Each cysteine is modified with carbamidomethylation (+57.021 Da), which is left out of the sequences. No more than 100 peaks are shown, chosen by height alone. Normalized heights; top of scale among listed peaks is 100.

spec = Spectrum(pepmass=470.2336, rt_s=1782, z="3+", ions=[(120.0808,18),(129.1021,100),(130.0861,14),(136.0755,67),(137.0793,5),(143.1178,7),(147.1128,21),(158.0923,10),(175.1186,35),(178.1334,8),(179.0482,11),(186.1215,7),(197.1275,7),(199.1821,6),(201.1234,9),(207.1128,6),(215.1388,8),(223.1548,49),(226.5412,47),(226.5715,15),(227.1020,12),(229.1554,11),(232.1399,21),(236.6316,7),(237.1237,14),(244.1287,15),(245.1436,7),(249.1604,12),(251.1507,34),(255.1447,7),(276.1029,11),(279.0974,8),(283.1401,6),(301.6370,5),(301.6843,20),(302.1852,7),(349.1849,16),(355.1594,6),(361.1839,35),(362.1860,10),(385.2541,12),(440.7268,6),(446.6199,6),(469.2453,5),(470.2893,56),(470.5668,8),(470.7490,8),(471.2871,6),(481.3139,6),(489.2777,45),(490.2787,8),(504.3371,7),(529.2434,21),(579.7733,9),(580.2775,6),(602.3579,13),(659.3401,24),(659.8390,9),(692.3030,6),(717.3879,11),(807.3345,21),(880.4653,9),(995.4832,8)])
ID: HIYDYDIKEGR
Est. probability: 99%
Close rivals: none in contention
Mods: none | Formula: C63H93N17O20 | Intensity explained: 47% | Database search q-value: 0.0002 | Protein: Alpha-amylase (CBS1_07165, A0ABX5QSZ2) | Location: 189-199 | Measured neutral mass: 1407.679 Da | Stretches of unproven order: H1-I2
Annotation: 175.1186 -> y1, 232.1399 -> y2, 361.1839 -> y3, 489.2777 -> y4, 245.1436 -> y4++, 602.3579 -> y5, 301.6843 -> y5++, 717.3879 -> y6, 880.4653 -> y7, 440.7268 -> y7++, 995.4832 -> y8, 579.7733 -> y9++, 251.1507 -> b2, 529.2434 -> b4, 692.3030 -> b5, 807.3345 -> b6, 158.0923 -> y1-NH3, 236.6316 -> y4-NH3++, 223.1548 -> a2, 279.0974 -> internal-YD, 136.0755 -> imm Y, 137.0793 -> imm Y M+1, 302.1852 -> y5++ M+1, 362.1860 -> y3 M+1, 490.2787 -> y4 M+1, 580.2775 -> y9++ M+1

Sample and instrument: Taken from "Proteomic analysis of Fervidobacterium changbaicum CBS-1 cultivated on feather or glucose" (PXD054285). Sample from Fervidobacterium changbaicum. Experimental condition: strain: CBS-1; genome: CP026721. Proteolysis: trypsin. Data acquired on Orbitrap Exploris 480.